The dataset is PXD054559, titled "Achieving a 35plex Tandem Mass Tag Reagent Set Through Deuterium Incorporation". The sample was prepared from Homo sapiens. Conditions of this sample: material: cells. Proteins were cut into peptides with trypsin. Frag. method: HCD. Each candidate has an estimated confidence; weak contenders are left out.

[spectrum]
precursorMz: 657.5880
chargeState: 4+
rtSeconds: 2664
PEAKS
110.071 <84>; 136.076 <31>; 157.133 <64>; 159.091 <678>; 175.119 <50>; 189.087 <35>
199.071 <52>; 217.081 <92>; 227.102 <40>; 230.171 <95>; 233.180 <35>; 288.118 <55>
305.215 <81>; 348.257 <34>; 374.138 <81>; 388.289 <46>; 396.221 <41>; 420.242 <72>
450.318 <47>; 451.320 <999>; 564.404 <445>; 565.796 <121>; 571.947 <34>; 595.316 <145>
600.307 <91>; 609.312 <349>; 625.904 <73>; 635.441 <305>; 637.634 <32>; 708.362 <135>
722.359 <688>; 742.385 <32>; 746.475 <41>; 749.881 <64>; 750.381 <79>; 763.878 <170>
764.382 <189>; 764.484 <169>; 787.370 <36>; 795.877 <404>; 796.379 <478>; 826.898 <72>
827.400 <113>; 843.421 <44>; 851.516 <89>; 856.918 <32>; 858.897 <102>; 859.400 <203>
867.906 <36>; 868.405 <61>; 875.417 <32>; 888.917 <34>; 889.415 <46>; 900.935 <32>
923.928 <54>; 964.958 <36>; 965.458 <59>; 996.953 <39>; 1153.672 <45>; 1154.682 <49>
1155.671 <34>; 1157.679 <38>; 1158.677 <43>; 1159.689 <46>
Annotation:
159.091  imm(W)
189.087  int(SE-28)
199.071  int(SE-18)
217.081  int(SE)
227.102  int(PE)
288.118  int(SEA)
305.215  whole tag
374.138  int(PEM(+15.99))
396.221  b4(2+)
420.242  b1
451.320  y1
564.404  y2
565.796  b8(2+)
600.307  b9-18(2+)
609.312  b9(2+)
635.441  y3
722.359  b11(2+)
746.475  y4-18
764.484  y4
787.370  b12-17(2+)
795.877  b12(2+)
796.379  b12(2+) M+1
851.516  y5
888.917  b13(2+)
889.415  b13(2+) M+1
923.928  b14-17(2+)
996.953  b15(2+)
Assignment: (+304.21)-DNTRPGANSPEM(+15.99)WSEAIK(+304.21)
ID confidence: 0.99
Runners-up: none
PTMs: a TMTpro tag on the N-terminus, oxidation on M12 and a TMTpro tag on K18 | Monoisotopic mass: 2626.3306 Da | Matched intensity: 69% | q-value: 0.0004 | Protein: ATP-dependent RNA helicase DDX1 (DDX1, Q92499) | Taxon: Homo sapiens